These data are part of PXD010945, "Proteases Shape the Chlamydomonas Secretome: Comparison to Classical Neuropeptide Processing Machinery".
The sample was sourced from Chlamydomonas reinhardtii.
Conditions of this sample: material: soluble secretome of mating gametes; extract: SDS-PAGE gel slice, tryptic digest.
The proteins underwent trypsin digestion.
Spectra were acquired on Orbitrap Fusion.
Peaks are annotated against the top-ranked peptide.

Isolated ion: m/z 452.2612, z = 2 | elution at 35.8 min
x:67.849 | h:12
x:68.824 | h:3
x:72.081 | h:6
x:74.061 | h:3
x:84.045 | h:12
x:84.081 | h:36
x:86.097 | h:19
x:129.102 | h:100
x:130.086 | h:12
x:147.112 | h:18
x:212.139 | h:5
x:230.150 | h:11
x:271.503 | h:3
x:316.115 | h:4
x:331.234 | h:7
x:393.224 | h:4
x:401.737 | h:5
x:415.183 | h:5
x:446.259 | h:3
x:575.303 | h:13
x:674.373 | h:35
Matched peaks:
m/z 147.112: y1
m/z 331.234: y3
m/z 446.259: y4
m/z 575.303: y5
m/z 674.373: y6
m/z 401.737: y7++
m/z 230.150: b2
m/z 129.102: y1-H2O
m/z 130.086: y1-NH3
m/z 393.224: y7-NH3++
m/z 212.139: b2-H2O
m/z 74.061: a1
m/z 316.115: int(EDA)
m/z 415.183: int(VEDA)
m/z 72.081: immonium V
m/z 84.045: immonium E-H2O
m/z 84.081: immonium K-NH3
m/z 86.097: immonium L/I
Ranking:
1. TKVEDALK 0.99
PTMs: none
Elemental formula: C39H70N10O14
Precursor error: +0.6 ppm
Intensity explained: 94%
Backbone bonds with an ion: 6 of 7
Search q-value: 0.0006
Species: Chlamydomonas reinhardtii
Precursor neutral mass: 902.508 Da
Order not fixed by the main ion series: A6-L7